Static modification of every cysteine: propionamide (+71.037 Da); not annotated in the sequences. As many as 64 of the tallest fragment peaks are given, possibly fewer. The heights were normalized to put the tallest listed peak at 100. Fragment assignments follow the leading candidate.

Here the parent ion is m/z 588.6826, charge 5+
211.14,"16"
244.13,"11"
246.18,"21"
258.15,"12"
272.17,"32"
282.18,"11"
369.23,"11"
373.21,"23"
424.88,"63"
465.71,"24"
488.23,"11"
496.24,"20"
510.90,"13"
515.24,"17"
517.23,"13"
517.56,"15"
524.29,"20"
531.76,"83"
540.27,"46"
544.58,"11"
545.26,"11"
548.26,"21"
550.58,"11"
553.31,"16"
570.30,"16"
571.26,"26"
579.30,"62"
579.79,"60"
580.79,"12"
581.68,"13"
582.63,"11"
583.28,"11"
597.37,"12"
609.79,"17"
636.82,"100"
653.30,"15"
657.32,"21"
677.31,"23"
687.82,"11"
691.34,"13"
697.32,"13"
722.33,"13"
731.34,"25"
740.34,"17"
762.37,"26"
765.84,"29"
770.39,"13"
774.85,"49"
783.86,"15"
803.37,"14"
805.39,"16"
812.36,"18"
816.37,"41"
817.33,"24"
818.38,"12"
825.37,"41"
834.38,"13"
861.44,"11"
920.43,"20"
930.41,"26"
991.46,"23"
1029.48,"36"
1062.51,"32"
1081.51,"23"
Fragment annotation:
m/z 548.26: y5
m/z 677.31: y6
m/z 805.39: y7
m/z 920.43: y8
m/z 991.46: y9
m/z 496.24: y9 2+
m/z 1062.51: y10
m/z 531.76: y10 2+
m/z 636.82: y12 2+
m/z 424.88: y12 3+
m/z 657.32: b5
m/z 770.39: b6
m/z 1081.51: b8
m/z 609.79: b9 2+
m/z 653.30: b10 2+
m/z 740.34: b12 2+
m/z 783.86: b13 2+
m/z 834.38: b14 2+
m/z 258.15: y2-H2O
m/z 579.30: y11-H2O 2+
m/z 579.79: y11-NH3 2+
m/z 687.82: b11-H2O 2+
m/z 731.34: b12-H2O 2+
m/z 774.85: b13-H2O 2+
m/z 825.37: b14-H2O 2+
m/z 211.14: int. PL
m/z 244.13: int. DK
m/z 282.18: int. PLA
Ranked matches: {"IREEELCHHSSSSTPLAADKESQGEK": 0.99}
Modified residues: only the fixed ones; Monoisotopic mass: 2938.3727 Da; Error: +1.3 ppm; Matched intensity: 55%; Bonds covered: 14 of 25; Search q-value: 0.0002; Protein match: Nuclear envelope pore membrane protein POM 121C (POM121C, A8CG34); Location: 432-457; Species: Homo sapiens; Precursor neutral mass: 2938.377 Da; Residues whose order the peaks leave open: I1-E5, C7-H8, P15-L16, S22-K26

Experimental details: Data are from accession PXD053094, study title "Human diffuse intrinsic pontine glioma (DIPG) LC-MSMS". Organism of origin: Homo sapiens. Sample conditions: material: anti-Flag immunoprecipitate from whole-cell lysate; extract: Flag affinity pull-down, SDS-PAGE gel bands. Enzyme used for proteolysis: trypsin. Instrument: Q Exactive HF; fragmentation: HCD.